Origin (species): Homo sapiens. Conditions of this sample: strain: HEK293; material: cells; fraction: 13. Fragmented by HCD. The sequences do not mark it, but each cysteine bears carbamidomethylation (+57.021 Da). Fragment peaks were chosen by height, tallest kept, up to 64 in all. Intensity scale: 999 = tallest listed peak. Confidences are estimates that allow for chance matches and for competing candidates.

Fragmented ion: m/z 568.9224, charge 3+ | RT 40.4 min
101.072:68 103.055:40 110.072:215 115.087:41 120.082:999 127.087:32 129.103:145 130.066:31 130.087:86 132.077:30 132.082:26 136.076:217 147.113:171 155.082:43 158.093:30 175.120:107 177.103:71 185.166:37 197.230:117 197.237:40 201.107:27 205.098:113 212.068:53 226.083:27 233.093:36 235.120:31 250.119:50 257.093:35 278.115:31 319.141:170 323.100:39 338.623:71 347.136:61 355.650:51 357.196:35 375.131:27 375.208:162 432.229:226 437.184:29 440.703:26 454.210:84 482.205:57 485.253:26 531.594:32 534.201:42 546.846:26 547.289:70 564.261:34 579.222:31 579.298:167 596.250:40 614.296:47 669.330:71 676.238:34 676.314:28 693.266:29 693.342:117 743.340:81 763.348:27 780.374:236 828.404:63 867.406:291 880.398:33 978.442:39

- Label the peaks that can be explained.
  147.11 (y1 +K), 375.21 (y3 +PM), 432.23 (y4 +G), 579.30 (y5 +F), 693.34 (y6 +N), 780.37 (y7 +S), 867.41 (y8 +S), 205.10 (b2 +FG), 319.14 (b3 +N), 482.21 (b4 +Y), 596.25 (b5 +N), 129.10 (y1-H2O), 130.09 (y1-NH3), 357.20 (y3-H2O), 676.31 (y6-NH3), 763.35 (y7-NH3), 978.44 (y9-NH3), 579.22 (b5-NH3), 693.27 (b6-NH3), 177.10 (a2), 454.21 (a4), 127.09 (internal GP-CO), 155.08 (internal GP), 250.12 (internal NY-CO), 278.12 (internal NY), 101.07 (Q immonium), 120.08 (F immonium), 136.08 (Y immonium)

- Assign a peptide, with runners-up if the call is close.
  * FGNYNNQSSNFGPMK	confident, 99%

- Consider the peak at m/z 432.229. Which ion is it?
  Ion y4 is the peak at m/z 432.229: the last 4 residues (GPMK), charge 1+.

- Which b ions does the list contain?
  b2, b3, b4 and b5.

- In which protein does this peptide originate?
  Heterogeneous nuclear ribonucleoprotein A1 (HNRNPA1, P09651), residues 315 to 329 (other genes whose proteins hold it: 2).

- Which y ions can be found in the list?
  y1, y3, y4, y5, y6, y7 and y8.